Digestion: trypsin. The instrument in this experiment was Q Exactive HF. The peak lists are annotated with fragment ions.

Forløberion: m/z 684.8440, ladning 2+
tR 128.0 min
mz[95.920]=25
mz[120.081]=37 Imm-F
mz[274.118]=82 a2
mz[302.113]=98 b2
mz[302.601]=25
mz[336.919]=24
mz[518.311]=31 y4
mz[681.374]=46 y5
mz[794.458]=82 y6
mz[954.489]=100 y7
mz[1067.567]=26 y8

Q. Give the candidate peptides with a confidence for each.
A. DWLC[+57.0215]LYPFVR - 99%

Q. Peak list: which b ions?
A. b2.

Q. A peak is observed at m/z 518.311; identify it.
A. That's y4 at m/z 518.311, in other words the last 4 residues (PFVR), charge 1+.